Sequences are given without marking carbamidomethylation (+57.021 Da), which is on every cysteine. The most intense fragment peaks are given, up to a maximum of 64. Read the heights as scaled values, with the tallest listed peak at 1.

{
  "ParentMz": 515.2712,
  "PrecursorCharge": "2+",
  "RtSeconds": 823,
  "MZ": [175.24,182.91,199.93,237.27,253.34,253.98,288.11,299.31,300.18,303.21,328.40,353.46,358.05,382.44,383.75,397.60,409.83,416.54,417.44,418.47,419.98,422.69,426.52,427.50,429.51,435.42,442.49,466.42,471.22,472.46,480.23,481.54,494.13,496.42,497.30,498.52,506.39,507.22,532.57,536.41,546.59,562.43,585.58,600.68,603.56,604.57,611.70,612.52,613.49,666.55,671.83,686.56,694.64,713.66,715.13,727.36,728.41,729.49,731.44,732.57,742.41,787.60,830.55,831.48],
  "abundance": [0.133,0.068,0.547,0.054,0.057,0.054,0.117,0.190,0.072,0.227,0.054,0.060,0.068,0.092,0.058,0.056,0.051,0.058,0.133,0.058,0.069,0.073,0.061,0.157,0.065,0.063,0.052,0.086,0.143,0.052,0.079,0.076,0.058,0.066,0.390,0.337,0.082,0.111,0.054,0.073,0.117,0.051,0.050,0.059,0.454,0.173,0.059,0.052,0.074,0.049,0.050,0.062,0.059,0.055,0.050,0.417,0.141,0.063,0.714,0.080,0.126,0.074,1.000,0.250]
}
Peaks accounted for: y1 175.24; y2 288.11; y3 417.44; y4 546.59; y5 603.56; y6 731.44; y7 830.55; b2 199.93; b3 299.31; b4 427.50; b6 613.49; b7 742.41; b5-H2O 466.42; precursor-H2O 2+ 506.39; precursor-NH3 2+ 507.22; y5 13C 604.57; y6 13C 732.57; y7 13C 831.48
Peptide call: AQVQGEELR
Conf.: 99%
Alternative assignments: nothing close
Modified residues: none
Elemental formula: C42H72N14O16
Bonds covered: 7 of 8
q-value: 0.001
From protein: Nucleotide-binding protein SLIV_15200 (SLIV_15200, A0ABM5R1M9)
Residues: 123-131
Organism: Streptomyces lividans
Order not fixed by the main ion series: A1-Q2

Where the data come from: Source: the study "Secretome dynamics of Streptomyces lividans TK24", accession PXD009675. Sample species: Streptomyces lividans TK24. Protease: trypsin. Frag. method: CID. Expect fragment mass errors of up to 0.5 m/z.